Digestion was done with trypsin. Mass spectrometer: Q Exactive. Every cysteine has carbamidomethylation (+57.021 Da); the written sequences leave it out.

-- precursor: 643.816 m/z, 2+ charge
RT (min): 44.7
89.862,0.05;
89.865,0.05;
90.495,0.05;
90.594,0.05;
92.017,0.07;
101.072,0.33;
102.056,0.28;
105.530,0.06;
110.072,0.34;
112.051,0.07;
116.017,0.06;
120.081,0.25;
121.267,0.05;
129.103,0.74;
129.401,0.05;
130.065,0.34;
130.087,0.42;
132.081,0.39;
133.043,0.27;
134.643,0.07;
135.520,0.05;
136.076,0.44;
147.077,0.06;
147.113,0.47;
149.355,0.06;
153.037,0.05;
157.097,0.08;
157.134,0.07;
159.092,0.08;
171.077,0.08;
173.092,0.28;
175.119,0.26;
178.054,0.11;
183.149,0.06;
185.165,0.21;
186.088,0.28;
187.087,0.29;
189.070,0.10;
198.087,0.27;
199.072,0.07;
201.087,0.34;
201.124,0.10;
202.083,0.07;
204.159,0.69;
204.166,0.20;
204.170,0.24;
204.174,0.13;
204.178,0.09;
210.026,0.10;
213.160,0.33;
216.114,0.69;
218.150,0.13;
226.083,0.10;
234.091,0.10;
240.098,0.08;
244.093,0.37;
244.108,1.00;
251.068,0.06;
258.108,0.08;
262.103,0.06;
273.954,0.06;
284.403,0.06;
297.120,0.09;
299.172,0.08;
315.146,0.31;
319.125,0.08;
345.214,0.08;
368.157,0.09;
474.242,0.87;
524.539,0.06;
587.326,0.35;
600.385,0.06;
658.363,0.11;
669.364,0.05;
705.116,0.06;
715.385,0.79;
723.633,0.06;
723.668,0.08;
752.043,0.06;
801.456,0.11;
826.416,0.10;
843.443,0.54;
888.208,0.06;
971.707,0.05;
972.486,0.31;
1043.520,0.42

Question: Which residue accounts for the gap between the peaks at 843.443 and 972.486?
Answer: The interval measures 129.043 and matches glutamate (E), residue mass 129.043.

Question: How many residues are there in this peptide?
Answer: Residue count: 12.

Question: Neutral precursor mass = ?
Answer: In daltons, 1285.617, from (m/z − 1.00728) × 2.

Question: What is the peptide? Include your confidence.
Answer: GWAEQGAIGNQR
Match probability: 99%
Next best: -

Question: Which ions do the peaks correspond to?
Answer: 101.072 immonium Q | 102.056 immonium E | 159.092 immonium W | 175.119 y1 | 216.114 a2 | 244.108 b2 | 299.172 GAIG internal | 315.146 b3 | 474.242 y4 | 587.326 y5 | 658.363 y6 | 715.385 y7 | 826.416 y8-NH3 | 843.443 y8 | 972.486 y9 | 1043.520 y10

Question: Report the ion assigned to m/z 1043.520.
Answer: You are looking at y10 at m/z 1043.520, which corresponds to the last 10 residues (AEQGAIGNQR), charge 1+.

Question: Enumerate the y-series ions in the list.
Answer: y1, y4, y5, y6, y7, y8, y9 and y10.

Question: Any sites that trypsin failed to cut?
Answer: None were missed.

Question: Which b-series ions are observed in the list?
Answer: b2 and b3.